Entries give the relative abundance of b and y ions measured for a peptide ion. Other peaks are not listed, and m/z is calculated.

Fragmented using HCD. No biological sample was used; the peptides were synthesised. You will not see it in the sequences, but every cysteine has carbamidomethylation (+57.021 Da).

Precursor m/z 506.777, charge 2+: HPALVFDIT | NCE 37
(120.07 77) [y_1]
(233.15 11) [y_2]
(235.12 100) [b_2]
(306.16 15) [b_3]
(419.24 39) [b_4]
(518.31 64) [b_5]
(665.38 16) [b_6]
(707.40 1) [y_6]
(780.40 63) [b_7]
(875.49 2) [y_8]
(893.49 3) [b_8]

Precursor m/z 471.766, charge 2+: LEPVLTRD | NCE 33
(134.04 1) [y_1]
(243.13 16) [b_2]
(252.64 1) [y_4²⁺]
(290.15 3) [y_2]
(302.18 1) [y_5²⁺]
(340.19 1) [b_3]
(350.70 24) [y_6²⁺]
(391.19 16) [y_3]
(504.28 100) [y_4]
(603.35 57) [y_5]
(700.40 85) [y_6]
(829.44 1) [y_7]

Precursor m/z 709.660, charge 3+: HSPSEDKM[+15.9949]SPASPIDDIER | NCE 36
(175.12 24) [y_1]
(225.10 100) [b_2]
(304.16 2) [y_2]
(417.25 33) [y_3]
(429.22 13) [y_7²⁺]
(472.74 2) [y_8²⁺]
(508.21 2) [b_9²⁺]
(532.27 35) [y_4]
(538.23 4) [b_5]
(556.78 5) [y_10²⁺]
(647.30 24) [y_5]
(653.25 10) [b_6]
(737.86 2) [y_13²⁺]
(760.38 14) [y_6]
(781.35 12) [b_7]
(857.44 86) [y_7]
(903.41 2) [y_16²⁺]
(944.47 44) [y_8]
(951.94 6) [y_17²⁺]
(995.46 2) [y_18²⁺]
(1015.51 25) [y_9]
(1112.56 68) [y_10]
(1199.59 35) [y_11]
(1346.63 3) [y_12]

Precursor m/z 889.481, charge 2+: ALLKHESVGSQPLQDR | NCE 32
(175.12 26) [y_1]
(185.13 32) [b_2]
(290.15 8) [y_2]
(298.21 11) [b_3]
(418.20 6) [y_3]
(426.31 5) [b_4]
(628.34 40) [y_5]
(676.83 48) [y_12²⁺]
(692.41 23) [b_6]
(740.88 32) [y_13²⁺]
(756.40 7) [y_6]
(797.42 9) [y_14²⁺]
(843.43 7) [y_7]
(878.51 15) [b_8]
(900.45 69) [y_8]
(999.52 20) [y_9]
(1086.55 78) [y_10]
(1150.62 15) [b_11]
(1215.60 77) [y_11]
(1352.66 100) [y_12]
(1480.75 8) [y_13]

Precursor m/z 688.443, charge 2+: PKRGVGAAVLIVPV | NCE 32
(215.14 100) [y_2]
(226.15 1) [b_2]
(314.21 9) [y_3]
(369.22 2) [b_8²⁺]
(382.26 1) [b_3]
(418.76 23) [b_9²⁺]
(475.30 91) [b_10²⁺]
(531.84 71) [b_11²⁺]
(538.35 1) [b_5]
(581.38 24) [b_12²⁺]
(629.90 1) [b_13²⁺]
(666.40 1) [b_7]
(737.44 3) [b_8]
(836.51 9) [b_9]
(949.59 17) [b_10]
(1062.68 16) [b_11]
(1150.73 1) [y_12]
(1161.75 40) [b_12]